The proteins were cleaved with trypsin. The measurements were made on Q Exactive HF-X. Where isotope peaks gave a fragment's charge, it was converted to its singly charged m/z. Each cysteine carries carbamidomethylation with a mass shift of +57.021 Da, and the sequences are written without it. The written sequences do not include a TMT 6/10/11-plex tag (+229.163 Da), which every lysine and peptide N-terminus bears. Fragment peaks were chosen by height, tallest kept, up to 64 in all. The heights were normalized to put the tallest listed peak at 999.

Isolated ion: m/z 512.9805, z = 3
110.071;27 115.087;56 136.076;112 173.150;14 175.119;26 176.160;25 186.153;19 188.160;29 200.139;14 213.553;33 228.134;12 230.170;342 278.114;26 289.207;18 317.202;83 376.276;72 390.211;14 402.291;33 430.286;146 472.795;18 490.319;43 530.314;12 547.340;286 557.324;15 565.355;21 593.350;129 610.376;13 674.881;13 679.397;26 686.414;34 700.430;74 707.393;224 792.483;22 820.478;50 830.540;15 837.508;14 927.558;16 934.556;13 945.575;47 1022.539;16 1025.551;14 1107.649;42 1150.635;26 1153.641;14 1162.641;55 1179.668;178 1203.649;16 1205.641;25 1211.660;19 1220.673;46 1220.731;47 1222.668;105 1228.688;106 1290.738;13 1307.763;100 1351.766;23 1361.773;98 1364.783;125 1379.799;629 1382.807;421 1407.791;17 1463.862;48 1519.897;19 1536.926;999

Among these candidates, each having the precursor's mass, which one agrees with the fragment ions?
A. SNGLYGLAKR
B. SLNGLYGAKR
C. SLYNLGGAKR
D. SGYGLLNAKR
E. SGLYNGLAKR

It is C, SLYNLGGAKR. The b and y ion matches total 3 for A, 5 for B, 10 for C, 6 for D and 3 for E.

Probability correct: 99%
Fragment ions:
Imm-Y: 136.08
y1: 175.12
tag ion: 230.17
a1: 289.21
b1: 317.20
a2: 402.29
b2: 430.29
y7^2+: 472.80
a3: 565.36
b3: 593.35
a4: 679.40
y5-17: 700.43
b4: 707.39
a5: 792.48
b5: 820.48
y6: 830.54
y7-17: 927.56
y8: 1107.65
y9: 1220.73
precursor: 1536.93